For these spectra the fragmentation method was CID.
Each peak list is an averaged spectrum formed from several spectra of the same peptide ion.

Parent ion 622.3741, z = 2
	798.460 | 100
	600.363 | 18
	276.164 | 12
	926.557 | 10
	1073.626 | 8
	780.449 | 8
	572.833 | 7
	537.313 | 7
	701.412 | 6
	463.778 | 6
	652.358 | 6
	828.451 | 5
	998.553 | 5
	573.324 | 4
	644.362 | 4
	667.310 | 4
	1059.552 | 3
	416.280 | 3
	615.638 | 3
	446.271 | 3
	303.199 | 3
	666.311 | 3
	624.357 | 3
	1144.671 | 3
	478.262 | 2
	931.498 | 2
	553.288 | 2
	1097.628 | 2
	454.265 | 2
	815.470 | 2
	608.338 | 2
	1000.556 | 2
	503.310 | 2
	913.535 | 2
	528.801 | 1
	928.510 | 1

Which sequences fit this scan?
VAFKPTPSIGVK (confidence 99%)

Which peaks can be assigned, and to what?
internal-FK 276.164, y3 303.199, y4 416.280, b4 446.271, internal-PSIGV 454.265, y9^2+ 463.778, y5 503.310, y10-NH3^2+ 528.801, y10^2+ 537.313, internal-PTPSIG 553.288, y11^2+ 572.833, y6 600.363, b6 644.362, y7 701.412, y8-H2O 780.449, y8 798.460, b8 828.451, y9 926.557, b10 998.553, y10 1073.626, b11 1097.628, y11 1144.671

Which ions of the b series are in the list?
b4, b6, b8, b10 and b11.

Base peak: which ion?
m/z 798.460 is labelled y8, which refers to the last 8 residues (PTPSIGVK), charge 1+.

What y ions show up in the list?
y3, y4, y5, y6, y7, y8, y9, y10 and y11.